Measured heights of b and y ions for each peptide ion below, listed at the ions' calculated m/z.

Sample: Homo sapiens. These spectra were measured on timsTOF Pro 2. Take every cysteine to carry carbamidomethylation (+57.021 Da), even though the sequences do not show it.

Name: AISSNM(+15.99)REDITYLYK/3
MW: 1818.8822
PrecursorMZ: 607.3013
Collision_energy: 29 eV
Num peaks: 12
310.176 23 y2
473.235 19 b5
586.324 20 y4
674.334 26 y10^2
687.371 26 y5
731.356 28 y11^2
774.872 16 y12^2
800.455 28 y6
818.388 100 y13^2
874.930 38 y14^2
915.482 22 y7
1347.661 13 y10

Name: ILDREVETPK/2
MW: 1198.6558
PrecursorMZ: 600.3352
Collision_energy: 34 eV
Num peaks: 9
345.213 34 y3
474.256 100 y4
573.324 46 y5
627.346 63 b5
726.414 37 b6
855.457 36 b7
956.505 72 b8
973.495 35 y8
1053.557 61 b9

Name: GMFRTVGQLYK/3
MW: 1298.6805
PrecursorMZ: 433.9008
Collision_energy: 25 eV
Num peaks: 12
276.163 32 y4^2
310.176 41 y2
423.260 38 y3
482.782 31 y8^2
551.319 6 y4
556.317 100 y9^2
593.286 37 b5
608.340 36 y5
692.355 31 b6
707.409 28 y6
749.376 35 b7
808.456 42 y7

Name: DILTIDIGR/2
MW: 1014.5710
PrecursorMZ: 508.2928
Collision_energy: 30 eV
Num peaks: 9
229.118 52 b2
342.202 55 b3
345.224 70 y3
443.250 61 b4
460.251 82 y4
573.336 58 y5
674.383 72 y6
787.467 100 y7
900.551 36 y8

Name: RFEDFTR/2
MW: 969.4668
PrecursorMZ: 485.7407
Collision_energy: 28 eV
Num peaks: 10
276.167 20 y2
304.177 8 b2
423.235 68 y3
433.219 21 b3
538.262 47 y4
548.246 100 b4
667.305 29 y5
695.315 71 b5
796.362 38 b6
814.373 60 y6